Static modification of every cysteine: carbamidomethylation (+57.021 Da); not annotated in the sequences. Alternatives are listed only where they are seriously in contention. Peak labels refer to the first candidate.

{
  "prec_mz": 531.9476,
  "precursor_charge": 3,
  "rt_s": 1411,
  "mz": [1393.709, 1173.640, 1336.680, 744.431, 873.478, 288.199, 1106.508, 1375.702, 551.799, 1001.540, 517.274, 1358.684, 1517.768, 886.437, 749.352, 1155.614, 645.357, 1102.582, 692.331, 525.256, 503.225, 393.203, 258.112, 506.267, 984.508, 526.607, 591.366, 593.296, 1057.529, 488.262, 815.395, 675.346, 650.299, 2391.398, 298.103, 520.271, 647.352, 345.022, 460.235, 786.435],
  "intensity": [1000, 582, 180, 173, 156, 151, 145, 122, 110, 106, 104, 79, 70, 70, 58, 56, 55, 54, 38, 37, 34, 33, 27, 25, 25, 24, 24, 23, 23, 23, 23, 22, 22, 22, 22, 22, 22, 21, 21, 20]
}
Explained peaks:
mz,ion
288.199,y2
517.274,y5
551.799,y10++
593.296,b6
645.357,y6
744.431,y7
873.478,y8
984.508,y9-NH3
1001.540,y9
1102.582,y10
1155.614,y11-H2O
1173.640,y11
1336.680,y12
1375.702,y13-H2O
1393.709,y13
Proposed sequence: SLGYATQEVKGGDLR (confidence 99%)
Modified residues: none | Molecular formula: C68H112N20O24 | Explained intensity: 76% | Source protein: SusC-like TonB-dependent receptor (Fjoh_0403, A5FMY7) | Observed mass: 1592.821 Da

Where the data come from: Sample species: Flavobacterium johnsoniae. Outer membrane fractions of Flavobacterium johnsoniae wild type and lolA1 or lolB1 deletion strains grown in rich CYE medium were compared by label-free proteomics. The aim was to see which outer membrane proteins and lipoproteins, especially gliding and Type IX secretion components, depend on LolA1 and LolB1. Proteins were subjected to digestion with trypsin. Data were collected on timsTOF Pro.